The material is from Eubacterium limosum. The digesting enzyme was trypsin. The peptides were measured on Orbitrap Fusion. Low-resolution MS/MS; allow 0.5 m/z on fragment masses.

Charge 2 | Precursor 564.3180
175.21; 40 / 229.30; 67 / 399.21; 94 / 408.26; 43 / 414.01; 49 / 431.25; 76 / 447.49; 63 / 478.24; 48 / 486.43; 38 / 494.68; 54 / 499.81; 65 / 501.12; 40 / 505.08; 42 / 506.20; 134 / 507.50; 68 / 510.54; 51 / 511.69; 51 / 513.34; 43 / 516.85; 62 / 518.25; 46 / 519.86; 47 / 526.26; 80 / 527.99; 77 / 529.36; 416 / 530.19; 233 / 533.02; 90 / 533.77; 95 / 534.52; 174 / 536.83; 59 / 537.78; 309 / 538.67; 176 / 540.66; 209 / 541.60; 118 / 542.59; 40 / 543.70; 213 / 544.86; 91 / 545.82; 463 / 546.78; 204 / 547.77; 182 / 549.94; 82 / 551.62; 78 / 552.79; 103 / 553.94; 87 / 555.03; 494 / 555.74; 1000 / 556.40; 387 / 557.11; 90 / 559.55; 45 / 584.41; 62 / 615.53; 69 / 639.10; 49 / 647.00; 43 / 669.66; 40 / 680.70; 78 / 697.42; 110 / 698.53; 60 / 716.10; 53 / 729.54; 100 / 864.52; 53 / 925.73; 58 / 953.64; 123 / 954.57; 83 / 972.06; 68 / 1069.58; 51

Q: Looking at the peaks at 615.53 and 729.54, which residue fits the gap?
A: A gap of 114.01 fits asparagine (N), residue mass 114.04.

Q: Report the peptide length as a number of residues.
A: Its length is 10 residues.

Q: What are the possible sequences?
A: RLENAIGQAR
Reliability: 99%

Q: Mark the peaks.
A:
- y(1), 175.21
- y(4), 431.25
- y(6), 615.53
- y(7), 729.54
- y(9)^2, 486.43
- b(3), 399.21
- b(4), 513.34
- b(5), 584.41
- b(6), 697.42
- b(9), 953.64
- y(2)-NH3, 229.30
- b(8)-H2O, 864.52
- precursor-H2O^2, 555.74
- b(6) isotope, 698.53
- b(9) isotope, 954.57